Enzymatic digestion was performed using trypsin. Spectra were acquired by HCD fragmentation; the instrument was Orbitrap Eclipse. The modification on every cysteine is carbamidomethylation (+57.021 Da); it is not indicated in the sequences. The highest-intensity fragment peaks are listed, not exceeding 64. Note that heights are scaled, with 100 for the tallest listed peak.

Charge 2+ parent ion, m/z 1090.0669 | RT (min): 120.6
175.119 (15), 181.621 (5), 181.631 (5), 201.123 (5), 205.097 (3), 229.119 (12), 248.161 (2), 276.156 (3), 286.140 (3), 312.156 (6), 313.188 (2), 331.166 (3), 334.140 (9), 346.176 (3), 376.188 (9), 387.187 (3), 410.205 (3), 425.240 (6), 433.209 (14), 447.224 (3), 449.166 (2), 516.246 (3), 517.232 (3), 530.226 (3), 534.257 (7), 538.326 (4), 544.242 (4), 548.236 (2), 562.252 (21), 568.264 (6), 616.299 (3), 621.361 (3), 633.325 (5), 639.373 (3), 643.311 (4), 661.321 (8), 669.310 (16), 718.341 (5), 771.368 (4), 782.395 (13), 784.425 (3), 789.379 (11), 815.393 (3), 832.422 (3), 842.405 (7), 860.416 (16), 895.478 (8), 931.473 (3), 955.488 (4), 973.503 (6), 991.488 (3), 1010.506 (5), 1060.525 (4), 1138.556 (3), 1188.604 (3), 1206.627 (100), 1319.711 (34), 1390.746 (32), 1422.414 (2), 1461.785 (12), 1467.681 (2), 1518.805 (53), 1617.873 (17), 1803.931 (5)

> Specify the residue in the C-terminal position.
Lysine, i.e. K.

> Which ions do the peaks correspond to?
| m/z | ion |
|---|---|
| 1206.627 | y10 |
| 1518.805 | y14 |
| 1319.711 | y11 |
| 1390.746 | y12 |
| 562.252 | b5 |
| 1617.873 | y15 |
| 860.416 | b9 |
| 669.310 | y5 |
| 433.209 | b4 |
| 782.395 | y6 |
| 1461.785 | y13 |
| 229.119 | b2 |
| 789.379 | b8 |
| 334.140 | int FGE |
| 376.188 | b3 |
| 895.478 | y7 |
| 661.321 | b6 |
| 842.405 | b9-18 |
| 534.257 | a5 |
| 568.264 | y4 |
| 973.503 | b10 |
| 425.240 | int LPVD |
| 312.156 | int PVD |
| 201.123 | a2 |
| 718.341 | b7 |
| 633.325 | a6 |
| 1010.506 | y8 |
| 1803.931 | y17 |
| 538.326 | int PVDIL |
| 771.368 | b8-18 |
| 955.488 | b10-18 |
| 643.311 | b6-18 |
| 544.242 | b5-18 |
| 639.373 | int PVDILT |
| 832.422 | a9 |
| 387.187 | y3-18 |
| 205.097 | int FG |
| 286.140 | int GEV |
| 447.224 | int LFGE |
| 276.156 | y2 |
| 313.188 | int GAAL |

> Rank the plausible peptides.
  DLFGEVGAALPVDILTYEEK - near certain

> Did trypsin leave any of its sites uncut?
There are none.

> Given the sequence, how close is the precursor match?
Referenced to the computed m/z of 1090.0621, the error is +4.4 ppm.